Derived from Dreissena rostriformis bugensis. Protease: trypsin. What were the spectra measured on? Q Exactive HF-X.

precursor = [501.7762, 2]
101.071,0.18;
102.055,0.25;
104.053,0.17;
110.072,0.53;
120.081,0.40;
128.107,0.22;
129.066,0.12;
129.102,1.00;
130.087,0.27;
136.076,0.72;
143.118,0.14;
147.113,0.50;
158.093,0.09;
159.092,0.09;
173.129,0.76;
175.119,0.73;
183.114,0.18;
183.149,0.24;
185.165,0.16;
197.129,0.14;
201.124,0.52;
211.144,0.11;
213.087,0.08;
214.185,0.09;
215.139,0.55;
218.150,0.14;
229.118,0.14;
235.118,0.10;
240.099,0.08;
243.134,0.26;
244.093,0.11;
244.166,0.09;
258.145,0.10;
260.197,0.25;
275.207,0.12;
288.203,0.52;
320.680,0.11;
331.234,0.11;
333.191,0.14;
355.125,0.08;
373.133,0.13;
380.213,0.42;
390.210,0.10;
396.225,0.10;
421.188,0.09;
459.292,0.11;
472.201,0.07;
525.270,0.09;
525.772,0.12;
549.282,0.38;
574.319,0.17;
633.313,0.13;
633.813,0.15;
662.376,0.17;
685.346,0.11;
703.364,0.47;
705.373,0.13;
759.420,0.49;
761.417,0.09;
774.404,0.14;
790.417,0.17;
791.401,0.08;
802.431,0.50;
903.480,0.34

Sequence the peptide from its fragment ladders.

In neutral form, the 2+ precursor at m/z 501.7762 has a mass of 1001.538 Da.

With water plus a proton (19.018) as the starting point, the y ladder from the C-terminus reads:
y1 147.113: +128.095 = K
y2 218.150: +71.037 = A
y3 331.234: +113.084 = L/I
y4 459.292: +128.058 = Q
y5 574.319: +115.027 = D
y6 703.364: +129.045 = E
y7 802.431: +99.067 = V
y8 903.480: +101.049 = T
Subtract the last y ion from the whole peptide (MH+): 99.07 = V

Matched to VTVEDQLAK, 1001.539 Da calc. Telling L from I takes more than these masses.

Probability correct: 0.99
Fragment annotation: 147.113 y1; 218.150 y2; 331.234 y3; 459.292 y4; 574.319 y5; 703.364 y6; 802.431 y7; 903.480 y8; 201.124 b2; 129.102 y1-H2O; 130.087 y1-NH3; 685.346 y6-H2O; 183.114 b2-H2O; 173.129 a2; 355.125 int EDQ-H2O; 373.133 int EDQ; 472.201 int VEDQ; 101.071 immonium Q; 102.055 immonium E